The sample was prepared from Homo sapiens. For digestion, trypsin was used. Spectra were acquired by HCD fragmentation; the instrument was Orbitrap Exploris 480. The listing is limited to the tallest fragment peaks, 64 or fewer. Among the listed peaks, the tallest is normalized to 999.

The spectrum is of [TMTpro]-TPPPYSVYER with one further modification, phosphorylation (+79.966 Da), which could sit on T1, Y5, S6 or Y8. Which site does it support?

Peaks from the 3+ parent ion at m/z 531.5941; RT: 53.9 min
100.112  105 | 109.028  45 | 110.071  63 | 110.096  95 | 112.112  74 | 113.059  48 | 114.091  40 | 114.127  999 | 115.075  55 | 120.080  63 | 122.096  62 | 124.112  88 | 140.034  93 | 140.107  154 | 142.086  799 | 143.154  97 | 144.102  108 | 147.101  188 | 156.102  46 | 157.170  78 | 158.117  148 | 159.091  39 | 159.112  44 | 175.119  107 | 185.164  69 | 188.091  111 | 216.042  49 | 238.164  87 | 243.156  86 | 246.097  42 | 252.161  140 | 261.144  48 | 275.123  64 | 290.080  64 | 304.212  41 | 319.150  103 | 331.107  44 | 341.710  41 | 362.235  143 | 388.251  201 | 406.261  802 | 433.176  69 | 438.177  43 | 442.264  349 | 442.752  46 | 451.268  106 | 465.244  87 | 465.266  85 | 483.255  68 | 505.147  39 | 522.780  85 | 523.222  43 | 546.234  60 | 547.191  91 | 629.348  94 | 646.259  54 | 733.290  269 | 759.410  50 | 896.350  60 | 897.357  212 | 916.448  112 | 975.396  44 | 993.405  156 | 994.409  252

Site assignment: Y8 ([TMTpro]-TPPPYSVY[Phospho]ER). The evidence from y3 at 547.191 and y4 at 646.259 fits Y8 and not S6. The fragment evidence, y3 at 547.191, y4 at 646.259 and y5 at 733.290, agrees with Y8 but not with Y5. Looking at b1 at 406.261, y5 at 733.290 and y7 at 993.405, the match is with Y8, not with T1.

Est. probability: 0.99
Fragment annotation: y1 175.12, Y(ph) immonium 216.04, b1 406.26, y3 547.19, y4 646.26, y5 733.29, y6 896.35, y7-H2O 975.40, y7 993.41